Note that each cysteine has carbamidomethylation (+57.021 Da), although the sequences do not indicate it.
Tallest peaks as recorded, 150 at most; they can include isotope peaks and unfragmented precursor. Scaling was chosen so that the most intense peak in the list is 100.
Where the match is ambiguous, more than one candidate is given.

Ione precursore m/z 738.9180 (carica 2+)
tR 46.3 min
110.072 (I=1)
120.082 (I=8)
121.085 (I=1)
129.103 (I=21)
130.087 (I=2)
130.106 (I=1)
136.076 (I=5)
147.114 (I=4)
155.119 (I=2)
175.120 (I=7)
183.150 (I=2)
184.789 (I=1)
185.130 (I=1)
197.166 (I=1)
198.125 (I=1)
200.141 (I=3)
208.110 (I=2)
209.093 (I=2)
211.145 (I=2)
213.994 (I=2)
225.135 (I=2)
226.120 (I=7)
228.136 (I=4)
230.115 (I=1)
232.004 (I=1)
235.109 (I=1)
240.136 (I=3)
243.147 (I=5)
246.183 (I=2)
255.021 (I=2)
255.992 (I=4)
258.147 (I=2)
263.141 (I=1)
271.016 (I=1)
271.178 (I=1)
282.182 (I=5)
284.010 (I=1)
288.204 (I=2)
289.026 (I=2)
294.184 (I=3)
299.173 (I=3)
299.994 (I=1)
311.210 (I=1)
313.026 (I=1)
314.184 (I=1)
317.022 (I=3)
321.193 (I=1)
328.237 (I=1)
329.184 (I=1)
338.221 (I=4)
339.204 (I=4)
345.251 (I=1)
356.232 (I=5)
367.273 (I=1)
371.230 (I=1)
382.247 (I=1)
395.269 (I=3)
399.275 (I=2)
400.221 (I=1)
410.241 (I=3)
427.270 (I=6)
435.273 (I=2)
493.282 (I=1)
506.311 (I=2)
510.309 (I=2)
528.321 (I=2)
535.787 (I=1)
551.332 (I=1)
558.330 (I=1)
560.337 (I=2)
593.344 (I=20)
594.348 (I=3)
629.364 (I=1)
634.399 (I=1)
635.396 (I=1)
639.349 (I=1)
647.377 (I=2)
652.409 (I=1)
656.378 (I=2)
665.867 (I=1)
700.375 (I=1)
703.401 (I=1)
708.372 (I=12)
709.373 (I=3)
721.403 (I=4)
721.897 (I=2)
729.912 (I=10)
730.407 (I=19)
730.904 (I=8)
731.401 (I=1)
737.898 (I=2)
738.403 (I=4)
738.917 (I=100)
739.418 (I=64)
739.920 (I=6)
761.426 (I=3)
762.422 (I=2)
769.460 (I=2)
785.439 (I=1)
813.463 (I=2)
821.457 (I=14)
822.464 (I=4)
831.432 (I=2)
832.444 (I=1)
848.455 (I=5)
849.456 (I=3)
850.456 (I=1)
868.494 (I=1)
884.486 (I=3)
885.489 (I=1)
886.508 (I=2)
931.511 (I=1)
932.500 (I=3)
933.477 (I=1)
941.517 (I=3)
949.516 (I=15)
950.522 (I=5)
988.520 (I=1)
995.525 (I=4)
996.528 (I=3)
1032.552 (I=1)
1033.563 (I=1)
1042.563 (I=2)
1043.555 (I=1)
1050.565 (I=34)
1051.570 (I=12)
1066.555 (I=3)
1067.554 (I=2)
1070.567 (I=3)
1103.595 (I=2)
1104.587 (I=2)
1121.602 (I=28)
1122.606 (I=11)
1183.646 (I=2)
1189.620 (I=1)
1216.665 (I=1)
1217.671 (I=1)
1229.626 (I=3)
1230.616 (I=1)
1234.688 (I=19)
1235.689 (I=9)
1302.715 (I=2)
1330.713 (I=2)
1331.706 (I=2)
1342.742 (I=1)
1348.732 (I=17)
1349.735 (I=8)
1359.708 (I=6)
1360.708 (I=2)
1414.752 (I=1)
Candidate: KNLATQLDSAFIR
Est. probability: 99%
PTMs: none
From protein: Aldehyde dehydrogenase family 3 member B1 (ALDH3B1, P43353)
Location: 89-101
Measured neutral mass: 1475.821 Da
Order taken from the database: none
Fragment annotation: 120.08 (imm. F), 121.09 (imm. F 13C), 175.12 (y1), 185.13 (int LA), 200.14 (int NL-CO), 225.14 (b2-H2O), 226.12 (b2-NH3), 228.14 (int NL), 230.12 (int TQ), 243.15 (b2), 271.18 (y2-NH3), 288.20 (y2), 299.17 (int NLA), 328.24 (a3), 338.22 (b3-H2O), 339.20 (b3-NH3), 356.23 (b3), 399.28 (a4), 400.22 (int NLAT), 410.24 (b4-NH3), 427.27 (b4), 435.27 (y3), 506.31 (y4), 510.31 (b5-H2O), 528.32 (b5), 593.34 (y5), 594.35 (y5 13C), 639.35 (b6-NH3), 656.38 (b6), 665.87 (y12-H2O²⁺), 708.37 (y6), 709.37 (y6 13C), 729.91 (precursor-H2O²⁺), 730.41 (precursor-NH3²⁺), 730.90 (precursor-NH3²⁺ 13C), 731.40 (precursor-NH3²⁺ 13C2), 738.92 (precursor²⁺), 739.42 (precursor²⁺ 13C), 739.92 (precursor²⁺ 13C2), 769.46 (b7), 821.46 (y7), 822.46 (y7 13C), 884.49 (b8), 885.49 (b8 13C), 931.51 (y8-H2O), 949.52 (y8), 950.52 (y8 13C), 1032.55 (y9-H2O), 1033.56 (y9-H2O 13C), 1042.56 (b10), 1050.57 (y9), 1051.57 (y9 13C), 1103.60 (y10-H2O), 1121.60 (y10), 1122.61 (y10 13C), 1189.62 (b11), 1217.67 (y11-NH3), 1234.69 (y11), 1235.69 (y11 13C), 1302.72 (b12), 1330.71 (y12-H2O), 1331.71 (y12-NH3), 1348.73 (y12), 1349.74 (y12 13C)

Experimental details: This one is from Homo sapiens. These are HCD spectra.